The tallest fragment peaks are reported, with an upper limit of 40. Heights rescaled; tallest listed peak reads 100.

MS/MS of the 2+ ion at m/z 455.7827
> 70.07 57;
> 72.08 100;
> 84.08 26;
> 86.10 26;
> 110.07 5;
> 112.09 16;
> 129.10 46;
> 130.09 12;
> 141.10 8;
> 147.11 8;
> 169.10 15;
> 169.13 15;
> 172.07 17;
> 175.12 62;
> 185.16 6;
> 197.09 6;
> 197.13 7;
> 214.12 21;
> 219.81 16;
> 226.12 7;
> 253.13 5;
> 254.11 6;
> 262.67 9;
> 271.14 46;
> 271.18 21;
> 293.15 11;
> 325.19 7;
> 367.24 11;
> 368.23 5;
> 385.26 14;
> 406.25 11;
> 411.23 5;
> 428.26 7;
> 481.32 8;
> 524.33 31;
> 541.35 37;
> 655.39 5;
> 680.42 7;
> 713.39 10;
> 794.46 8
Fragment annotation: 175.12 y_1, 541.35 y_4, 271.18 y_4++, 406.25 y_7++, 214.12 b_2, 271.14 b_3, 524.33 y_4-NH3, 262.67 y_4-NH3++, 680.42 y_6-NH3, 794.46 y_7-NH3, 197.09 b_2-NH3, 253.13 b_3-H2O, 254.11 b_3-NH3, 169.13 int VP-CO, 172.07 int NG, 197.13 int VP, 367.24 int PLR, 70.07 imm. P, 72.08 imm. V, 86.10 imm. L/I, 112.09 imm. R-NH3
Peptide call: VNGVPLRR
Conf.: 99%
Lower-ranked matches: nothing close
Molecular formula: C39H71N15O10 | Theoretical neutral mass: 909.5508 Da | Mass error: +0.0 ppm | Observed mass: 909.551 Da

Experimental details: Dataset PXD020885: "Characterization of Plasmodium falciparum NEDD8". Sample origin: Saccharomyces cerevisiae. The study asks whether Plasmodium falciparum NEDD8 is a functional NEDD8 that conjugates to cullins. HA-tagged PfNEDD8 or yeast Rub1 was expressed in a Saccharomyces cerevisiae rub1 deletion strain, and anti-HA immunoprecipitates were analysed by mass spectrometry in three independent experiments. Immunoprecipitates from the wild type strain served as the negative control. Sample details: strain: BY4741; material: anti-HA immunoprecipitate of cell lysate; genotype: rub1 deletion expressing HA-tagged P. falciparum NEDD8; treatment: anti-HA immunoprecipitation; medium: YPD; extract: in-gel tryptic digest. Digestion protease: trypsin. Fragment spectra were generated by HCD and measured on Q Exactive HF.